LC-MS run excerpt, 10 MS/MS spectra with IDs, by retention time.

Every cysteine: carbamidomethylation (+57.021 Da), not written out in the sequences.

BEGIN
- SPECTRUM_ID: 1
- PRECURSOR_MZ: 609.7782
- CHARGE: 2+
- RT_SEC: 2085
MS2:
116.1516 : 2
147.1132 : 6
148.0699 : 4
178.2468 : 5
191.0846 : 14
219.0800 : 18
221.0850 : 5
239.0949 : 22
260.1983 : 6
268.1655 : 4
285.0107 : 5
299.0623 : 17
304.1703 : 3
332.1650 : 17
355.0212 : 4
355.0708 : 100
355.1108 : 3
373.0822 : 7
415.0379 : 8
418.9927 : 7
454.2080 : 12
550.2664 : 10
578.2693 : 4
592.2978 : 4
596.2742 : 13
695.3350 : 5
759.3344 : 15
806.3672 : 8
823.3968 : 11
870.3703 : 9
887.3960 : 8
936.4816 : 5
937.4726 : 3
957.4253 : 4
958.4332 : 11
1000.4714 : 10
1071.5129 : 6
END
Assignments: 147.1132 (y1), 596.2742 (y6), 759.3344 (y7), 887.3960 (y8), 1000.4714 (y9), 1071.5129 (y10), 219.0800 (b2), 332.1650 (b3), 695.3350 (y7-CH4SO), 823.3968 (y8-CH4SO), 870.3703 (y8-NH3), 936.4816 (y9-CH4SO), 268.1655 (b3-CH4SO), 191.0846 (a2), 304.1703 (a3)
Likeliest peptide: M(ox)AIQYGTGSM(ox)K
Probability correct: 99%
Other candidates: none
PTMs: oxidation on M1 and oxidation on M10
From protein: Aspartic protease 4 (asp-4, Q21966)
Observed mass: 1217.542 Da
Order not fixed by the main ion series: G6-M10

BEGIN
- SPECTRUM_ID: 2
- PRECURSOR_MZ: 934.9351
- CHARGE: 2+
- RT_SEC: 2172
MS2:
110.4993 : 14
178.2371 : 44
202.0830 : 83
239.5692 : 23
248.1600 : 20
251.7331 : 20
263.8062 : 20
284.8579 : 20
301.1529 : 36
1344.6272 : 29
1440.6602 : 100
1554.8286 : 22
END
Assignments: 248.1600 (y2), 1440.6602 (y13), 202.0830 (b2), 301.1529 (b3)
Likeliest peptide: SNVQPSTSQQQDSAYTK
Probability correct: 90%
Other candidates: none
PTMs: none
From protein: Guanyl-specific ribonuclease pgl-1 (pgl-1, Q9TZQ3)
Observed mass: 1867.856 Da
Order not fixed by the main ion series: S1-N2, P5-Y15, T16-K17

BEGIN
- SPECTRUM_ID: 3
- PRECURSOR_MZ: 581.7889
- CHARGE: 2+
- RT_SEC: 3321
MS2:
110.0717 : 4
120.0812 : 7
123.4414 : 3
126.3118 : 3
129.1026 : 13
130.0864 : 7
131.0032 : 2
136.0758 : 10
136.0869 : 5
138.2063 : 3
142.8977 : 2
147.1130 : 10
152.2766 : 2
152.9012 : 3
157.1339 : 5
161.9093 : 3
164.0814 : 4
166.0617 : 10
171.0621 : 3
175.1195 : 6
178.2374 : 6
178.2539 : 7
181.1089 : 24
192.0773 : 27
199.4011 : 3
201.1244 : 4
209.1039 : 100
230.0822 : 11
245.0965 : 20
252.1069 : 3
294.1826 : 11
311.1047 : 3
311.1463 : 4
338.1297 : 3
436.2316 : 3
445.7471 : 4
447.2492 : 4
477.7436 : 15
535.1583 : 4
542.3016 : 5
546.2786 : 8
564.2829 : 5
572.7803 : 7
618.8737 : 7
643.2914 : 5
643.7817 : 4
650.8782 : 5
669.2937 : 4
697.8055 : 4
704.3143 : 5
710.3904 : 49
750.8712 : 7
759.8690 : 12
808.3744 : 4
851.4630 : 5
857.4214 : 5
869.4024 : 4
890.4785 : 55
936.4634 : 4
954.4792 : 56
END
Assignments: 147.1130 (y1), 294.1826 (y2), 542.3016 (y4), 710.3904 (y6), 857.4214 (y7), 954.4792 (y8), 477.7436 (y8 2+), 546.2786 (y9 2+), 209.1039 (b2), 311.1463 (b6 2+), 869.4024 (b8), 129.1026 (y1-H2O), 130.0864 (y1-NH3), 890.4785 (y8-CH4SO), 936.4634 (y8-H2O), 445.7471 (y8-CH4SO 2+), 704.3143 (b7-H2O), 181.1089 (a2), 572.7803 (precursor-H2O 2+), 245.0965 (int(PM(ox))), 564.2829 (int(PATFF)), 110.0717 (Imm-H), 120.0812 (Imm-F)
Likeliest peptide: AHPM(ox)PATFFK
Probability correct: 99%
Other candidates: none
PTMs: oxidation on M4
From protein: 4-hydroxyphenylpyruvate dioxygenase (hpd-1, Q22633)
Observed mass: 1161.563 Da
Order not fixed by the main ion series: P5-A6, T7-F8

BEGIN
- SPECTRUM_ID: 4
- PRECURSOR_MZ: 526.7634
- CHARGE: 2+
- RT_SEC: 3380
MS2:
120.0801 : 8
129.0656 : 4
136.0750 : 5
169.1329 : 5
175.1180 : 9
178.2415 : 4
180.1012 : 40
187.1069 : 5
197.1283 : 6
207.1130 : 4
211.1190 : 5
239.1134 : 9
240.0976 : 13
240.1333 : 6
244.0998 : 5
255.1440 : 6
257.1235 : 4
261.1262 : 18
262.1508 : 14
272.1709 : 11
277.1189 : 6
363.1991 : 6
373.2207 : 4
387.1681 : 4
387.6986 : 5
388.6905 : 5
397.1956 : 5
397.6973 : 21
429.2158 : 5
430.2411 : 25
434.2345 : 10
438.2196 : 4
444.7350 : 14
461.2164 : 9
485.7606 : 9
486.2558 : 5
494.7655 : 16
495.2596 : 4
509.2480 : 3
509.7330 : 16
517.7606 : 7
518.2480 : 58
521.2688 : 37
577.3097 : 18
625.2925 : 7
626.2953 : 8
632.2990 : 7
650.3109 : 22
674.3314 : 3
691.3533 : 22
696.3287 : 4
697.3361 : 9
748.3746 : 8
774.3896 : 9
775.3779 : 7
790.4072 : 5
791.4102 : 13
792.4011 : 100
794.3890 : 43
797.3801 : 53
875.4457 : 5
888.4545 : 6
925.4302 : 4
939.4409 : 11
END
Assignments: 175.1180 (y1), 272.1709 (y2), 373.2207 (y3), 430.2411 (y4), 577.3097 (y5), 691.3533 (y6), 792.4011 (y7), 939.4409 (y8), 261.1262 (b2), 255.1440 (y2-NH3), 207.1130 (y4-NH3 2+), 674.3314 (y6-NH3), 774.3896 (y7-H2O), 775.3779 (y7-NH3), 387.6986 (y7-H2O 2+), 461.2164 (y8-H2O 2+), 197.1283 (b2-CH4SO), 494.7655 (precursor-CH4SO 2+), 517.7606 (precursor-H2O 2+), 518.2480 (precursor-NH3 2+), 120.0801 (Imm-F)
Likeliest peptide: LM(ox)TNFGTPR
Probability correct: 99%
Other candidates: none
PTMs: oxidation on M2
From protein: Protein unc-87 (unc-87, P37806)
Observed mass: 1051.512 Da
Order not fixed by the main ion series: none

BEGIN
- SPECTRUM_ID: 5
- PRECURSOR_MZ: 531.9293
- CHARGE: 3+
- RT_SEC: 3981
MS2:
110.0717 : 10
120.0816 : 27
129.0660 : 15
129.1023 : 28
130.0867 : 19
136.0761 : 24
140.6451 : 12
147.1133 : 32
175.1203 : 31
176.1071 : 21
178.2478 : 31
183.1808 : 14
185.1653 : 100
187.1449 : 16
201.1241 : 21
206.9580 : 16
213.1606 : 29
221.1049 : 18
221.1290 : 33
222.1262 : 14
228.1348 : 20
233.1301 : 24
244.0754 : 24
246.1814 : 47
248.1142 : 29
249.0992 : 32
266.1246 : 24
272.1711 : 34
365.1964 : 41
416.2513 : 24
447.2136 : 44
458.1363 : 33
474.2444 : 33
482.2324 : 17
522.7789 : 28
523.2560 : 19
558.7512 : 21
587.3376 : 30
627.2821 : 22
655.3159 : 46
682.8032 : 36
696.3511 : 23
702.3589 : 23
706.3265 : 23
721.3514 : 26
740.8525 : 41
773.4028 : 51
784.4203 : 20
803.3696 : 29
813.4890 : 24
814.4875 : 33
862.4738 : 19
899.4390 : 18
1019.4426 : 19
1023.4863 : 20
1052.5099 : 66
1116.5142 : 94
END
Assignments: 147.1133 (y1), 246.1814 (y2), 655.3159 (y5), 1019.4426 (y8), 1116.5142 (y9), 558.7512 (y9 2+), 627.2821 (y10 2+), 740.8525 (y12 2+), 213.1606 (b2), 129.1023 (y1-H2O), 130.0867 (y1-NH3), 1052.5099 (y9-CH4SO), 682.8032 (y11-NH3 2+), 185.1653 (a2), 365.1964 (int(VQH)), 110.0717 (Imm-H), 120.0816 (Imm-F), 136.0761 (Imm-Y)
Likeliest peptide: LVQHPNSYFM(ox)DVK
Probability correct: 99%
Other candidates: none
PTMs: oxidation on M10
From protein: Small ribosomal subunit protein eS27 (rps-27, Q9TXP0)
Observed mass: 1592.766 Da
Order not fixed by the main ion series: N6-Y8, F9-D11

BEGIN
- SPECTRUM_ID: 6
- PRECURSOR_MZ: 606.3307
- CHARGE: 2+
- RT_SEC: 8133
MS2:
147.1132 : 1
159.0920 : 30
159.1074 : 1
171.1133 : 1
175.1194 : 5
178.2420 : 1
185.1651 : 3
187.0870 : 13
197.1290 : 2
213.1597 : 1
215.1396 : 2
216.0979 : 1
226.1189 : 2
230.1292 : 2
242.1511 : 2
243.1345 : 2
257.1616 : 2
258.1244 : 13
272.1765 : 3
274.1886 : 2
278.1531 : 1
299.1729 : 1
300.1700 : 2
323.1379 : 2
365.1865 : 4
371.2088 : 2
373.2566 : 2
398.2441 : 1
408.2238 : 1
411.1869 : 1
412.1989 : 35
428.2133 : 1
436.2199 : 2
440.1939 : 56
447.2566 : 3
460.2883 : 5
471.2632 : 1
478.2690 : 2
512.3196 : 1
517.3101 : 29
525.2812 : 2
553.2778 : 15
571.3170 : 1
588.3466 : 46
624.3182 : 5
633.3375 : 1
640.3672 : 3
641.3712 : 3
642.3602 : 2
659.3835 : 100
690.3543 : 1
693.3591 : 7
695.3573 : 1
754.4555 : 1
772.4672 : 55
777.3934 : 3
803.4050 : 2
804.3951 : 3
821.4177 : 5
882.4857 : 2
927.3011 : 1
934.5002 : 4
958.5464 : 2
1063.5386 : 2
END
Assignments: 175.1194 (y1), 274.1886 (y2), 373.2566 (y3), 460.2883 (y4), 517.3101 (y5), 588.3466 (y6), 659.3835 (y7), 772.4672 (y8), 958.5464 (y9), 440.1939 (b4), 553.2778 (b5), 624.3182 (b6), 695.3573 (b7), 257.1616 (y2-NH3), 571.3170 (y6-NH3), 641.3712 (y7-H2O), 642.3602 (y7-NH3), 754.4555 (y8-H2O), 471.2632 (y9-NH3 2+), 226.1189 (a3), 412.1989 (a4), 525.2812 (a5), 216.0979 (int(AGS)), 230.1292 (int(AW-CO)), 258.1244 (int(AW)), 272.1765 (int(WL-CO)), 300.1700 (int(WL)), 371.2088 (int(AWL)), 159.0920 (Imm-W)
Likeliest peptide: (pyro)-QAAWLAAGSVVR
Probability correct: 99%
Other candidates: none
PTMs: cyclisation to pyroglutamate on the N-terminus
From protein: Vitellogenin-2 (vit-2, P05690)
Observed mass: 1210.647 Da
Order not fixed by the main ion series: Q1-A3

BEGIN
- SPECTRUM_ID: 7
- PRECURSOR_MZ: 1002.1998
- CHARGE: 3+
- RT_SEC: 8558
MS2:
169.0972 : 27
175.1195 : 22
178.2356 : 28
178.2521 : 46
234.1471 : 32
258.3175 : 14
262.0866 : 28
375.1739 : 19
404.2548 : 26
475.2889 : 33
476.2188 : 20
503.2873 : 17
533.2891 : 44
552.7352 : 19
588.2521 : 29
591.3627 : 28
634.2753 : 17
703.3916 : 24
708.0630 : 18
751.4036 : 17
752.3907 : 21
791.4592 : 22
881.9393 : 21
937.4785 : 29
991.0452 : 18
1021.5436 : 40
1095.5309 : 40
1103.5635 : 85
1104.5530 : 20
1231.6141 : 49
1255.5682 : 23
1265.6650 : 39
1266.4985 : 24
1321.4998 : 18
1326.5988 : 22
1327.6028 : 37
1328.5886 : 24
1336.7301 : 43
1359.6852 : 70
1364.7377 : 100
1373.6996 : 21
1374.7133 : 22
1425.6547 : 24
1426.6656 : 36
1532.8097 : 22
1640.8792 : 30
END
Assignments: 175.1195 (y1), 533.2891 (y4), 703.3916 (y6), 1103.5635 (y10), 1231.6141 (y11), 1359.6852 (y13), 1640.8792 (y16), 791.4592 (b6), 1021.5436 (b8), 1265.6650 (b10), 1364.7377 (b11), 1532.8097 (b13)
Likeliest peptide: LWQLLHTEPFVPALGAQTGNQAVQMVR
Probability correct: 90%
Other candidates: none
PTMs: none
From protein: Bifunctional glyoxylate cycle protein (icl-1, Q10663)
Observed mass: 3003.578 Da
Order not fixed by the main ion series: L1-H6, T7-E8, P9-F10, P12-A13, G15-A16, T18-Q21, A22-V23, Q24-V26
Another precursor seems to contribute: NM(ox)ITGTSQADCAVLVVACGTGEFEAGISK (3+, m/z 1001.47): 234.1471 (y2), 262.0866 (b2), 475.2889 (y5), 476.2188 (b4), 751.4036 (y7), 1095.5309 (y11), 1255.5682 (y12), 1326.5988 (y13)

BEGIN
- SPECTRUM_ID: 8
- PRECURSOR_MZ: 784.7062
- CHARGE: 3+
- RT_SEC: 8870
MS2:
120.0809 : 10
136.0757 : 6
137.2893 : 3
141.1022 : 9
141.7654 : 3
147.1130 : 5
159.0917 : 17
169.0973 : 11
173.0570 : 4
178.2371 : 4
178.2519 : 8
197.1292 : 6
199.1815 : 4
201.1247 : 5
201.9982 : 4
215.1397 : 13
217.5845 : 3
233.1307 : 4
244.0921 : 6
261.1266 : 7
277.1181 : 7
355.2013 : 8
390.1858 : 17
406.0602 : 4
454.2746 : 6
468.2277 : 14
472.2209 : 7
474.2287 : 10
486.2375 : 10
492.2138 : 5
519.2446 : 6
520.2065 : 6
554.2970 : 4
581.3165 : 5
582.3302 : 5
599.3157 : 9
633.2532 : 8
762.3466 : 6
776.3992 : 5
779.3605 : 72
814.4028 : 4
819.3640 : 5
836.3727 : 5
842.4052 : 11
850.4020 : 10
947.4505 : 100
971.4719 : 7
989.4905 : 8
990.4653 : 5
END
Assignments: 147.1130 (y1), 519.2446 (y4), 779.3605 (y6), 390.1858 (y6 2+), 850.4020 (y7), 947.4505 (y8), 474.2287 (y8 2+), 486.2375 (b4), 599.3157 (b5), 842.4052 (b7), 989.4905 (b8), 468.2277 (b4-H2O), 581.3165 (b5-H2O), 971.4719 (b8-H2O), 215.1397 (a2), 141.1022 (int(PA-CO)), 169.0973 (int(PA)), 201.1247 (int(SL)), 233.1307 (int(PY-CO)), 244.0921 (int(DQ)), 261.1266 (int(PY)), 277.1181 (int(FE)), 472.2209 (int(WGID)), 492.2138 (int(QFES)), 520.2065 (int(DQFE)), 633.2532 (int(PYENE)), 120.0809 (Imm-F), 136.0757 (Imm-Y), 159.0917 (Imm-W)
Likeliest peptide: EIWGIDQFESSLPAPYENEK
Probability correct: 90%
Other candidates: none
PTMs: none
From protein: Alpha-1,4 glucan phosphorylase (pygl-1, Q9N5U1)
Observed mass: 2351.097 Da
Order not fixed by the main ion series: E1-G4, D6-Q7, E9-L12, P15-Y16, E17-E19

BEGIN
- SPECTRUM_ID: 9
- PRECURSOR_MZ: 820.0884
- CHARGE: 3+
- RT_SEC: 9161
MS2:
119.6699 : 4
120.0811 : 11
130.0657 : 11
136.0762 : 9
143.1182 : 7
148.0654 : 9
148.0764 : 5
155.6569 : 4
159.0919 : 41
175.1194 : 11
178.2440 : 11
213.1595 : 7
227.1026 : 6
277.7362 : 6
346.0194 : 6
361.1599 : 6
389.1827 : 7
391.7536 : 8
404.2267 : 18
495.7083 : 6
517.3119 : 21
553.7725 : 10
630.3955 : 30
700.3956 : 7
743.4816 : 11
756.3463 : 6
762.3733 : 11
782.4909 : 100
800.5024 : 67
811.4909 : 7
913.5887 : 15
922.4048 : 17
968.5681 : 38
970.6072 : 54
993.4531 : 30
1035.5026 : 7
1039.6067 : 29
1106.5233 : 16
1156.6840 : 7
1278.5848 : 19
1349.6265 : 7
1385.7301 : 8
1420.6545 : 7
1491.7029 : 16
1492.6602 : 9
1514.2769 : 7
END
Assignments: 175.1194 (y1), 404.2267 (y3), 517.3119 (y4), 630.3955 (y5), 743.4816 (y6), 800.5024 (y7), 913.5887 (y8), 970.6072 (y9), 1156.6840 (y10), 782.4909 (y7-H2O), 391.7536 (y7-H2O 2+), 143.1182 (a2), 159.0919 (Imm-W)
Likeliest peptide: GLTCVSNNAGVDNWGLGLLLQTR
Probability correct: 90%
Other candidates: none
PTMs: only the fixed ones
From protein: Probable succinyl-CoA:3-ketoacid coenzyme A transferase, mitochondrial (C05C10.3, Q09450)
Observed mass: 2457.243 Da
Order not fixed by the main ion series: G1-N13, Q21-T22

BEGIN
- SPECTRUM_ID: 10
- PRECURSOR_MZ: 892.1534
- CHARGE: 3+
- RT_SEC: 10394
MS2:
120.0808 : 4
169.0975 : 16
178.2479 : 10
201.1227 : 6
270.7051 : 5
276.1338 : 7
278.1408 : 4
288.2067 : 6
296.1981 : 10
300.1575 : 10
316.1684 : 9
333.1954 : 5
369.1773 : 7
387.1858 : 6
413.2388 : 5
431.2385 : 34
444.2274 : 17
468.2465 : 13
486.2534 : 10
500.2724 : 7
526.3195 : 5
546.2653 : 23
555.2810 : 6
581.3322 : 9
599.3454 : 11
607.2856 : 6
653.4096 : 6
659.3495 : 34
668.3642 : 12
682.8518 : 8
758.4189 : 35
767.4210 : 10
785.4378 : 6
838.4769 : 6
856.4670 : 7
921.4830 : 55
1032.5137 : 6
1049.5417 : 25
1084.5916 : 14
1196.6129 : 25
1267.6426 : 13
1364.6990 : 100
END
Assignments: 431.2385 (y4), 546.2653 (y5), 659.3495 (y6), 758.4189 (y7), 921.4830 (y8), 1049.5417 (y9), 1196.6129 (y10), 1267.6426 (y11), 1364.6990 (y12), 682.8518 (y12 2+), 201.1227 (b2), 500.2724 (b5), 599.3454 (b6), 785.4378 (b8), 1084.5916 (b11), 1032.5137 (y9-NH3), 296.1981 (b3-H2O), 581.3322 (b6-H2O), 668.3642 (b7-H2O), 838.4769 (b9-H2O), 169.0975 (int(PA)), 276.1338 (int(FQ)), 300.1575 (int(LAD)), 316.1684 (int(PAF)), 387.1858 (int(SLAD)), 413.2388 (int(ALDL)), 444.2274 (int(PAFQ)), 607.2856 (int(PAFQY)), 120.0808 (Imm-F)
Likeliest peptide: LSLADVSVALDLLPAFQYVLDANAR
Probability correct: 99%
Other candidates: none
PTMs: none
From protein: Probable elongation factor 1-gamma (eef-1G, P54412)
Observed mass: 2673.438 Da
Order not fixed by the main ion series: L1-S2, L3-D5, S7-V8, A9-D11, A22-R25

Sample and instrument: Sample origin: Caenorhabditis elegans. Sample conditions: material: whole body; genotype: wild type; treatment: Escherichia coli OP50 (control); time: 12 h post L4 (young adult); medium: peptone-free medium plates. Cleaved with trypsin. Acquisition: HCD on Orbitrap Fusion Lumos.